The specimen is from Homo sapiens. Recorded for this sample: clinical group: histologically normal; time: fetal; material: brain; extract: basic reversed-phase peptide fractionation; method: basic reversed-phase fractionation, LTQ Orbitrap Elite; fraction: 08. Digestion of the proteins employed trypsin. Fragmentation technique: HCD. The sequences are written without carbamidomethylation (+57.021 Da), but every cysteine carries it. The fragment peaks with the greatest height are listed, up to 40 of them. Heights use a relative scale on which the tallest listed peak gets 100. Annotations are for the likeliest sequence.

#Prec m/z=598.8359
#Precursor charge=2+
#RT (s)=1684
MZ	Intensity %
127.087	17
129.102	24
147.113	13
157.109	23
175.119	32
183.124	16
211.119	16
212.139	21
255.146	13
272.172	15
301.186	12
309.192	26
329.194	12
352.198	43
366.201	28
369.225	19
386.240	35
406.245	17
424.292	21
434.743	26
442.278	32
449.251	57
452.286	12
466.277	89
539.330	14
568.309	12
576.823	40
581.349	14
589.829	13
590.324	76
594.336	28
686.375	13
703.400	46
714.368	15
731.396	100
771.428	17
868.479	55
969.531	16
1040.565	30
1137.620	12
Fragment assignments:
175.119  y1
272.172  y2
369.225  y3
466.277  y4
771.428  y7
868.479  y8
434.743  y8++
969.531  y9
1040.565  y10
329.194  b3
594.336  b6
731.396  b7
366.201  b7++
157.109  y1-H2O
255.146  y2-NH3
352.198  y3-NH3
449.251  y4-NH3
211.119  b2-NH3
714.368  b7-NH3
703.400  a7
589.829  precursor-H2O++
590.324  precursor-NH3++
Top candidate: RATPPAHPPPR
Probability correct: 0.99
Modifications: none
Formula: C53H85N19O13
Monoisotopic mass: 1195.6574 Da
Matched intensity: 69%
Taxon: Homo sapiens
Precursor neutral mass: 1195.657 Da